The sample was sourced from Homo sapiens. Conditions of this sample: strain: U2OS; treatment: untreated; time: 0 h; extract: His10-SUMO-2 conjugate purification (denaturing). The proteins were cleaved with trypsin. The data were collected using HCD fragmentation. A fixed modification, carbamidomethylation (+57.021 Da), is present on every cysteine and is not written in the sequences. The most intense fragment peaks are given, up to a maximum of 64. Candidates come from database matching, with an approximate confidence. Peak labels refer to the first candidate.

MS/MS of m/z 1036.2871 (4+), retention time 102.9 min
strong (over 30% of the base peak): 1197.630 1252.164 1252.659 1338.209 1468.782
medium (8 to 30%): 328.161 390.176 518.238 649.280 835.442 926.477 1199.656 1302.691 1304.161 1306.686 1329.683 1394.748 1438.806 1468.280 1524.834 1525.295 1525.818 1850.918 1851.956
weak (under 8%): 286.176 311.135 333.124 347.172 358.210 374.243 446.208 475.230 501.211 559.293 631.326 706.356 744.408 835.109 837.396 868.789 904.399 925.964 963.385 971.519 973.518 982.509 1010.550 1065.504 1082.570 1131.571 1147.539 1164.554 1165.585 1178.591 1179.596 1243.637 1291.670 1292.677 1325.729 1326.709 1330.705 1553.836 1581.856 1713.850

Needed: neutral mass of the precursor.
4141.119 Da, i.e. (m/z − 1.00728) × 4.

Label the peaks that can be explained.
358.210: y(3) | 631.326: y(5) | 744.408: y(6) | 971.519: y(8) | 1197.630: y(10) | 1325.729: y(11) | 1438.806: y(12) | 1553.836: y(13) | 1713.850: y(14) | 1850.918: y(15) | 925.964: y(15) 2+ | 982.509: y(16) 2+ | 1082.570: y(18) 2+ | 1252.164: y(21) 2+ | 835.109: y(21) 3+ | 1302.691: y(22) 2+ | 868.789: y(22) 3+ | 1338.209: y(23) 2+ | 1394.748: y(24) 2+ | 1468.280: y(25) 2+ | 1524.834: y(26) 2+ | 390.176: b(3) | 518.238: b(4) | 649.280: b(5) | 973.518: y(16)-H2O 2+ | 1243.637: y(21)-NH3 2+ | 1329.683: y(23)-NH3 2+ | 501.211: b(4)-NH3 | 963.385: b(8)-H2O | 286.176: internal TAL | 328.161: internal AQQ | 333.124: internal CTA | 374.243: internal LLF | 446.208: internal CTAL | 835.442: y(21) 3+ iso1 | 1252.659: y(21) 2+ iso1 | 1468.782: y(25) 2+ iso1

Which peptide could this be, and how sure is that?
(+43.01)-FAQQMCTALLFLATPELSIIHCDLKPENILLCNPK
How sure: good, 90%
Not ruled out: none in contention